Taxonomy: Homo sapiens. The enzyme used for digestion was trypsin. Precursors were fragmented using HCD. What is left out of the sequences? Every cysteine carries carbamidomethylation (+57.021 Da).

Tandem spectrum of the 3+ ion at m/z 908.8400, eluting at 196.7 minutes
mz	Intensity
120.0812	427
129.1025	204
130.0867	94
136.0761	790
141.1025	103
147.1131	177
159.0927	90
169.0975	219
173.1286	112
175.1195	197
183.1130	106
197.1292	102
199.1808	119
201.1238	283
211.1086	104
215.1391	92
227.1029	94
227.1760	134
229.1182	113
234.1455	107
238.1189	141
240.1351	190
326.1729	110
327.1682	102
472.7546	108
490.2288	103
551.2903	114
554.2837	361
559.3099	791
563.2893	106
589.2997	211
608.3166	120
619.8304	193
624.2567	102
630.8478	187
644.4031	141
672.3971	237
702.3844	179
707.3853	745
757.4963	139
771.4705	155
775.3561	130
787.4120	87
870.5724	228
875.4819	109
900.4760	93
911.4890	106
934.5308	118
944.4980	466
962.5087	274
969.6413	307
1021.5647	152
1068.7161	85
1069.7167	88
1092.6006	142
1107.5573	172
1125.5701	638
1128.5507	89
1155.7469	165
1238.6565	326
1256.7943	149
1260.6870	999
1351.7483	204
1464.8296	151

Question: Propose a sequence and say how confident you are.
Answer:
  [+43.0058]-SLVHAGVPASYLLIPAASYVLPEVSK - 0.99

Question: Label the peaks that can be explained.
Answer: {"y1 +K": 147.1131, "y2 +S": 234.1455, "y5 +PEV": 559.3099, "y6 +L": 672.3971, "y7 +V": 771.4705, "y8 +Y": 934.5308, "y9 +S": 1021.5647, "y10 +A": 1092.6006, "y12 +PA": 1260.6870, "y12++": 630.8478, "b5": 551.2903, "b6 +G": 608.3166, "b7 +V": 707.3853, "b9 +PA": 875.4819, "b10 +S": 962.5087, "b11 +Y": 1125.5701, "b11++": 563.2893, "b12 +L": 1238.6565, "b12++": 619.8304, "b13 +L": 1351.7483, "b14 +I": 1464.8296, "y1-H2O": 129.1025, "y1-NH3": 130.0867, "b10-H2O": 944.4980, "b10-H2O++": 472.7546, "b11-H2O": 1107.5573, "b11-H2O++": 554.2837, "internal PA-CO": 141.1025, "internal PA": 169.0975, "internal VP": 197.1292, "internal LL-CO": 199.1808, "internal EV-CO": 201.1238, "internal EV-H2O": 211.1086, "internal PE": 227.1029, "internal LL": 227.1760, "internal EV": 229.1182, "internal PAA": 240.1351, "internal PEV": 326.1729, "internal PAAS": 327.1682, "internal PAASY": 490.2288, "internal PAASYV": 589.2997, "Y immonium": 136.0761}

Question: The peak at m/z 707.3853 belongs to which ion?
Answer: The peak at m/z 707.3853 comes from b7, that is, the first 7 residues (SLVHAGV), charge 1+.

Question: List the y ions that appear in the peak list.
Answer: y1, y2, y5, y6, y7, y8, y9, y10 and y12.

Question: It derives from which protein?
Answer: Translation initiation factor eIF2B subunit delta (EIF2B4, Q9UI10), residues 375 to 400.